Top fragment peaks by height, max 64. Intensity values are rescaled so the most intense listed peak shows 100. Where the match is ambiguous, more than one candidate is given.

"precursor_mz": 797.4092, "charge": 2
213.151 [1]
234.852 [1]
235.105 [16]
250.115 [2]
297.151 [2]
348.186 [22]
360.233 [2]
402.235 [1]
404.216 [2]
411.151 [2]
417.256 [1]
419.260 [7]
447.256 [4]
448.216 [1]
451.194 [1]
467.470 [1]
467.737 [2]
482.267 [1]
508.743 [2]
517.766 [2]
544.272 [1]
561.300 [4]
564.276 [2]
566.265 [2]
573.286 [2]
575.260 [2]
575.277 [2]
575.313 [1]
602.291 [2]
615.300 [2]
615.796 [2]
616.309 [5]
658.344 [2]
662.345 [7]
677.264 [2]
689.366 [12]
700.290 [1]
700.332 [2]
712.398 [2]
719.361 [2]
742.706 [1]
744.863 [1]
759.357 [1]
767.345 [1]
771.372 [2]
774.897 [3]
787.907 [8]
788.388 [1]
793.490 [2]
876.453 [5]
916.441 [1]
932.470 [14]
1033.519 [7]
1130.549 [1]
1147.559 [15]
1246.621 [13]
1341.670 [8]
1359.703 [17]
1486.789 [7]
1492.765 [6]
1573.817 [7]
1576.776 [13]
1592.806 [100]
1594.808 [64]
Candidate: AYLVNTGWNGTGK[+57.0215]R
P(correct): 0.75
Could also be: none found
Measured neutral mass: 1592.804 Da
Peak identities:
348.186	b(3)
1359.703	y(12)
235.105	b(2)
1147.559	y(10)
932.470	y(8)
1246.621	y(11)
689.366	y(6)
1341.670	y(12)-H2O
1033.519	y(9)
662.345	b(6)
419.260	a(4)
447.256	b(4)
561.300	b(5)
615.796	y(11)-NH3(2+) M+1
615.300	y(11)-NH3(2+)
360.233	y(2)
719.361	b(7)
508.743	y(9)-NH3(2+)
788.388	p-H2O(2+)
575.313	y(5)
1130.549	y(10)-NH3
417.256	y(3)
544.272	b(5)-NH3

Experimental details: Protease used: trypsin.